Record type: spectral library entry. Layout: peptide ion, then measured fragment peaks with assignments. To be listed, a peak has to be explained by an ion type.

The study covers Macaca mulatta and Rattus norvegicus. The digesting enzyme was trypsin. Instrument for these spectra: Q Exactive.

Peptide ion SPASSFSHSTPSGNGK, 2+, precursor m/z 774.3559
	110.071	369 "immonium H"
	129.102	939 "y1-H2O"
	130.086	185 "y1-NH3"
	147.112	364 "y1"
	157.097	400 "a2"
	185.091	470 "b2"
	204.133	385 "y2"
	238.117	303 "b3-H2O"
	256.128	472 "b3"
	325.151	96 "b4-H2O"
	343.160	157 "b4"
	375.197	170 "y4"
	412.180	170 "b5-H2O"
	462.231	159 "y5"
	541.268	176 "y6-H2O"
	542.256	204 "y6-NH3"
	559.283	999 "y6"
	646.789	100 "y13 2+"
	660.333	233 "y7"
	682.312	91 "y14 2+"
	730.833	89 "y15 2+"
	747.362	422 "y8"
	765.349	249 "precursor-H2O 2+"
	765.853	276 "precursor-NH3 2+"
	783.349	167 "b8-H2O"
	801.352	100 "b8"
	884.415	439 "y9"
	888.388	171 "b9"
	954.421	93 "y10-NH3"
	971.433	474 "b10-H2O"
	989.424	416 "b10"
	1118.518	208 "y11"
	1205.562	291 "y12"
	1292.585	243 "y13"
	1363.606	174 "y14"
Reliability: 99%

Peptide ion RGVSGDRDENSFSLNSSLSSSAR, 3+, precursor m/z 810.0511
	175.118	424 "y1"
	422.205	337 "b8 2+"
	486.726	183 "b9 2+"
	507.249	78 "y5"
	572.275	286 "b6"
	620.333	80 "y6"
	752.335	682 "b14-NH3 2+"
	794.392	234 "y8"
	804.049	350 "precursor-H2O 3+"
	804.378	999 "precursor-NH3 3+"
	891.425	70 "y9-NH3"
	896.404	78 "b17-NH3 2+"
	904.906	88 "b17 2+"
	908.442	274 "y9"
	928.935	244 "y17 2+"
	1021.518	116 "y10"
	1108.562	185 "y11"
	1127.528	76 "b22 2+"
	1128.013	102 "y22-NH3 2+"
	1136.523	168 "y22 2+"
	1255.618	89 "y12"
	1342.658	145 "y13"
	1456.702	103 "y14"
	1585.743	144 "y15"
Reliability: 99%

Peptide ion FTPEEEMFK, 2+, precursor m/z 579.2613
	84.045	72 "immonium E-H2O"
	84.081	231 "immonium K-NH3"
	102.055	35 "immonium E"
	104.053	30 "immonium M"
	120.081	840 "immonium F"
	129.102	356 "y1-H2O"
	130.086	119 "y1-NH3"
	147.112	317 "y1"
	181.097	60 "TP-H2O internal"
	199.107	258 "TP internal"
	209.090	24 "PE-H2O internal"
	221.128	999 "a2"
	227.101	266 "PE internal"
	241.081	23 "EE-H2O internal"
	249.122	239 "b2"
	259.091	65 "EE internal"
	276.171	29 "y2-H2O"
	294.180	219 "y2"
	356.144	171 "PEE internal"
	372.120	22 "EEM-H2O internal"
	388.135	63 "EEE internal"
	390.132	61 "EEM internal"
	425.222	158 "y3"
	446.199	27 "y7-H2O 2+"
	455.203	725 "y7 2+"
	457.193	29 "TPEE internal"
	485.187	253 "PEEE internal"
	554.263	102 "y4"
	616.228	222 "PEEEM internal"
	683.306	385 "y5"
	763.298	96 "PEEEMF internal"
	794.330	58 "y6-H2O"
	812.347	478 "y6"
	909.398	883 "y7"
Reliability: 99%

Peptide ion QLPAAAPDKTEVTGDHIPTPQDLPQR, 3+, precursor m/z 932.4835
	214.154	242 "a2"
	224.138	65 "b2-H2O"
	240.133	106 "PAA internal"
	242.149	74 "b2"
	311.170	92 "PAAA internal"
	322.173	25 "b3-NH3"
	339.201	18 "b3"
	341.181	22 "PDK internal"
	393.211	52 "b4-NH3"
	400.228	60 "y3"
	427.228	33 "y7 2+"
	464.249	49 "b5-NH3"
	481.276	18 "b5"
	513.313	233 "y4"
	534.301	17 "b6-H2O"
	552.313	25 "b6"
	651.346	17 "y11 2+"
	807.397	26 "b16-H2O 2+"
	807.891	75 "b16-NH3 2+"
	816.402	41 "b16 2+"
	852.098	47 "y24 3+"
	852.432	82 "y24 3+ isotope"
	853.448	96 "y7"
	864.433	34 "b17-NH3 2+"
	926.803	22 "precursor-NH3 3+"
	954.497	26 "y8"
	1007.514	23 "y18-H2O 2+"
	1033.536	24 "y9-H2O"
	1034.522	29 "y9-NH3"
	1051.549	999 "y9"
	1158.082	37 "y21 2+"
	1164.631	66 "y10"
	1269.131	30 "y24-NH3 2+"
	1277.656	138 "y24 2+"
	1301.691	53 "y11"
	1473.737	22 "y13"
	1476.739	21 "b15-H2O"
	1477.717	60 "b15-NH3"
Reliability: 98%